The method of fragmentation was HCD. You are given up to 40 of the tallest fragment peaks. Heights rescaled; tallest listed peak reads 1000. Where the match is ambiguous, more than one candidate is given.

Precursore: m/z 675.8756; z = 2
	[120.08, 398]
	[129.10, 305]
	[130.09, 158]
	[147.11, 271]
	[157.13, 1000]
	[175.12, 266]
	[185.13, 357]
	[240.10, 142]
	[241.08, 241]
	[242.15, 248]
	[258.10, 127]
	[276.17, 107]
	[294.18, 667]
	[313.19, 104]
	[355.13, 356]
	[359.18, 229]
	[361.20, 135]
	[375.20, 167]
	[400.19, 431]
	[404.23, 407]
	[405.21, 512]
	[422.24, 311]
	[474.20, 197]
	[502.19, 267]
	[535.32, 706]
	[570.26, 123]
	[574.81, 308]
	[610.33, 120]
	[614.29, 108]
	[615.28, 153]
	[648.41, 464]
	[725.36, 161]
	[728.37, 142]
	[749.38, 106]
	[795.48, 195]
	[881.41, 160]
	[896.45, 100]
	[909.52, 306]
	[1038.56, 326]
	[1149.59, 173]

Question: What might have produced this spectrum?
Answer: ALQENFLLQFK, probability 99%

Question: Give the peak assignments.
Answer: a2+ at 157.13; y4+ at 535.32; y2+ at 294.18; y3-NH3+ at 405.21; y5+ at 648.41; y3-H2O+ at 404.23; F immonium at 120.08; b2+ at 185.13; y8+ at 1038.56; y3+ at 422.24; y9-H2O++ at 574.81; y7+ at 909.52; y1-H2O+ at 129.10; y1+ at 147.11; internal LQ at 242.15; y6+ at 795.48; y9-NH3+ at 1149.59; internal NFL at 375.20; y1-NH3+ at 130.09; y2-H2O+ at 276.17; b3+ at 313.19
Likely co-fragmented peptide: RENPLDSSVEFM[Oxidation]QIWR [z=3] - y1+ at 175.12; y2+ at 361.20; b3+ at 400.19; b5+ at 610.33; b6+ at 725.36; y5+ at 749.38; y6+ at 896.45